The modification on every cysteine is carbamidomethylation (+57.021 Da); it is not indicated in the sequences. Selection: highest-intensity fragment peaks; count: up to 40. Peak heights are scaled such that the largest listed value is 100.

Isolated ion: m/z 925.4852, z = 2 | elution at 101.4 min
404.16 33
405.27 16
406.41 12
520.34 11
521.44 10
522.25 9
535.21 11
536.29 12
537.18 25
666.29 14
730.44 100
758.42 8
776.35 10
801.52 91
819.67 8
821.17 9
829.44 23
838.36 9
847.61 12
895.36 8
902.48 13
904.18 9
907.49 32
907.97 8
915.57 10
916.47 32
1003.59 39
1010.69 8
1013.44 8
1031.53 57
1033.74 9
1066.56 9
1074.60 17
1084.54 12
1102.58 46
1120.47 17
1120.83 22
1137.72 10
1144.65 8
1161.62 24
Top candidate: AAAVFAASSATTAPLEMLK
ID confidence: high
Other possibilities: nothing close
Mods: none; Molecular formula: C82H136N20O26S; Calculated mass: 1848.9655 Da; Error: -5.2 ppm; Share of listed intensity explained: 61%; Source protein: Sugar phosphate transporter domain-containing protein (AB1Y20_016946, A0AB34IBM8); Stretches of unproven order: A1-S8, P14-L15, E16-K19
Peak assignments: y4 520.34, y6 730.44, b9-H2O 758.42, b9 776.35, y7 801.52, b10-H2O 829.44, y8 902.48, prec-H2O(2+) 916.47, y9 1003.59, b12-H2O 1031.53, y10 1074.60, b13-H2O 1102.58, b13 1120.47, y11-NH3 1144.65, y11 1161.62

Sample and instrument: Species of origin: Prymnesium parvum. Recorded for this sample: strain: 12B1; material: lyophilized cell pellet; extract: tryptic peptides (urea/SDS lysate). Digestion protease: trypsin. Acquisition details: instrument Orbitrap Fusion, fragmentation CID. Fragment masses are of low resolution, good to about 0.5 m/z.